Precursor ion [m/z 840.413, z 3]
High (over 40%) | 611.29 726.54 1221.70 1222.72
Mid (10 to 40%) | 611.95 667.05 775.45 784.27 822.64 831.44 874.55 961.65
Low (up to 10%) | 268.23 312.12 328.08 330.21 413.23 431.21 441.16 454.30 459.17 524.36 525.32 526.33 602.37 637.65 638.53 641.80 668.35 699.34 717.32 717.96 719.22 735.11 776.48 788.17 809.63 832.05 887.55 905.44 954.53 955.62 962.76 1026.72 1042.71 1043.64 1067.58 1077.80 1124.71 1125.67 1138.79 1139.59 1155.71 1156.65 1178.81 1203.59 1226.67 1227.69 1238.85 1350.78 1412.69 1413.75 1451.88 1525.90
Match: unidentified
Measured neutral mass: 2518.217 Da

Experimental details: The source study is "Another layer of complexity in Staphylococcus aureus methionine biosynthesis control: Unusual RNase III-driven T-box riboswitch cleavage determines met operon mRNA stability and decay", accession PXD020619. Taxonomy: Staphylococcus aureus subsp. aureus str. Newman. Sample details: strain: Newman; material: cells; medium: chemically defined medium without methionine; treatment: methionine addition after methionine deprivation; dose: 10 mM methionine. Protease used: trypsin. The fragment scans are low resolution (about ±0.5 m/z).